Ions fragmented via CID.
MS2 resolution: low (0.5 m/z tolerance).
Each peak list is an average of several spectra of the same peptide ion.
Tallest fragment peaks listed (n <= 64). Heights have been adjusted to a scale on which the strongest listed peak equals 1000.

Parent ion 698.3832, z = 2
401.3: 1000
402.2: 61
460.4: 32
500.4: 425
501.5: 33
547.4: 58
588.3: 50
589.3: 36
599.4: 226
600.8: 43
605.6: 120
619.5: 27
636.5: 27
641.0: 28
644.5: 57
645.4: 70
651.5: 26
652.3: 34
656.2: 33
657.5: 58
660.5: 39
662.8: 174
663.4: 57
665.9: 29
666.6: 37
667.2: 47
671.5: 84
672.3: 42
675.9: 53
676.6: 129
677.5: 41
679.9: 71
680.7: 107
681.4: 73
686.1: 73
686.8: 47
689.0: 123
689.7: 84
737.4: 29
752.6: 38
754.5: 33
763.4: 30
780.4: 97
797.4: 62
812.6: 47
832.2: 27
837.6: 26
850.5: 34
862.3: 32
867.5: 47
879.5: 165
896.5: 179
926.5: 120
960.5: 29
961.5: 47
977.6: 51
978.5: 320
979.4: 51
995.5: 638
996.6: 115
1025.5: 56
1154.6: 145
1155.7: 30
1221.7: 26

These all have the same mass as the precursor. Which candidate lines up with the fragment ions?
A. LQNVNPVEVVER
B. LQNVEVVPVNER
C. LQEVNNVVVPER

C, peptide LQEVNNVVVPER. Matches (b and y ions) = 3 for A, 5 for B and 11 for C.

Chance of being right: 99%
Peak assignments: 401.3: y3 | 402.2: y3 13C | 500.4: y4 | 501.5: y4 13C | 599.4: y5 | 689.7: precursor-H2O++ | 780.4: b7-NH3 | 797.4: b7 | 812.6: y7 | 879.5: b8-NH3 | 896.5: b8 | 926.5: y8 | 977.6: b9-H2O | 978.5: b9-NH3 | 979.4: b9-NH3 13C | 995.5: b9 | 996.6: b9 13C | 1025.5: y9 | 1154.6: y10 | 1155.7: y10 13C | 1221.7: b11